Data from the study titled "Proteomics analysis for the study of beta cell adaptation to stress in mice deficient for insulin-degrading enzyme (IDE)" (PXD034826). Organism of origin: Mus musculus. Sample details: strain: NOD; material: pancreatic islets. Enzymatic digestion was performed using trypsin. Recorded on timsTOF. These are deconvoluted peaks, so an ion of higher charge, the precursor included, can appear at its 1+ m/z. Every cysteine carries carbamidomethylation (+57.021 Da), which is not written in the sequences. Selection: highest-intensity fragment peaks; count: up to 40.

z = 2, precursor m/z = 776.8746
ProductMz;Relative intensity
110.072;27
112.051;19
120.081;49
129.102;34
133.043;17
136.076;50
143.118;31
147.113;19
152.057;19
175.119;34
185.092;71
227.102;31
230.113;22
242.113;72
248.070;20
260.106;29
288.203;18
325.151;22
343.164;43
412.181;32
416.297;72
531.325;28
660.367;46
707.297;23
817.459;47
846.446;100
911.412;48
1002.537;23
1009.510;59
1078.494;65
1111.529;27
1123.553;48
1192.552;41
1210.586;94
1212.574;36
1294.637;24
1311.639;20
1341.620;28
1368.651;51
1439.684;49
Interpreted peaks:
- 147.113: y1 +K
- 416.297: y3 +LR
- 531.325: y4 +D
- 660.367: y5 +E
- 846.446: y6 +W
- 1009.510: y7 +Y
- 1123.553: y8 +N
- 1210.586: y9 +S
- 1311.639: y10 +T
- 1368.651: y11 +G
- 1439.684: y12 +A
- 185.092: b2 +[+42.0106]-AA
- 242.113: b3 +G
- 343.164: b4 +T
- 707.297: b7 +SNY
- 129.102: y1-18
- 325.151: b4-18
- 412.181: b5-18
- 230.113: AGT internal
- 136.076: Y immonium
Hits: {"[+42.0106]-AAGTSNYWEDLRK": "very strong, 99%"}
Modified residues: acetylation on the N-terminus; Chemical formula: C68H101N19O23; Calculated mass: 1551.7318 Da; Explained intensity: 60%; Order not fixed by the main ion series: L11-R12